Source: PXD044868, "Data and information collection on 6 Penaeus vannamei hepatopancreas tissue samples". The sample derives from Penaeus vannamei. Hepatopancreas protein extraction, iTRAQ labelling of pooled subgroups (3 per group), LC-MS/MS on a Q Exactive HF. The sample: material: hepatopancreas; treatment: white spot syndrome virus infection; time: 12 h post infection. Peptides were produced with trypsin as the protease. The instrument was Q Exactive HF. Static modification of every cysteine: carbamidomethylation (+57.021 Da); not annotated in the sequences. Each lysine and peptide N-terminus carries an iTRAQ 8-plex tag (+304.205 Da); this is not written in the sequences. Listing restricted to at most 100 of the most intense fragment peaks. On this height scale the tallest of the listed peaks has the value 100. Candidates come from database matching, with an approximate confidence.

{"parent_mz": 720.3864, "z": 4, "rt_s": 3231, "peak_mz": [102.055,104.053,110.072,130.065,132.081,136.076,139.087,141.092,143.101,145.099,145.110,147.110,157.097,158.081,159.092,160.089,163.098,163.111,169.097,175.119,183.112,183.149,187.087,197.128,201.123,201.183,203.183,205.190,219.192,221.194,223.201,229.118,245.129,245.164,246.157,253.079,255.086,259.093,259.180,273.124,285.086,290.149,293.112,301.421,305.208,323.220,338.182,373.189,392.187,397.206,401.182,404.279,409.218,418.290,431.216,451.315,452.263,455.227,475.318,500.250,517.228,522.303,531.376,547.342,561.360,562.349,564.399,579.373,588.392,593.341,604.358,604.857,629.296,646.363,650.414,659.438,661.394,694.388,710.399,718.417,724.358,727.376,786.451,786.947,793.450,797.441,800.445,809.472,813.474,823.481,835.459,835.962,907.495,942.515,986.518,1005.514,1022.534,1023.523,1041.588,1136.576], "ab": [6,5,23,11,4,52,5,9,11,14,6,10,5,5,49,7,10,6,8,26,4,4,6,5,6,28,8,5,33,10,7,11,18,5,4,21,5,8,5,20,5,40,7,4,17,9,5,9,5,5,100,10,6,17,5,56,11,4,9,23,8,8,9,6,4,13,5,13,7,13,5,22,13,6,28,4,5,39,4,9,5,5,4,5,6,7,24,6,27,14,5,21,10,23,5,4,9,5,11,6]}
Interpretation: KNIEDLDYAWDNVTALYAR
Reliability: near certain, 99%
Molecular formula: C116[13C]14H200N32[15N]2O39
Monoisotopic mass: 2877.5122 Da
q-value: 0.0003
Source protein: Dystonin (C7M84_001424, A0A423TTR8)
Location: 2854-2872
Neutral mass: 2877.516 Da
Order taken from the database: K1-E4, D7-Y8
Marked peaks:
immonium Y	136.076
immonium W	159.092
y6	694.388
y1	175.119
b8++	800.445
b5++	604.857
b9++	835.962
y5	593.341
y8	907.495
y9	1022.534
y4	522.303
immonium E	102.055
b4++	547.342
y7	793.450
y3	409.218
b11++	986.518
b6++	661.394
y3-NH3	392.187
y2	246.157
b7-NH3++	710.399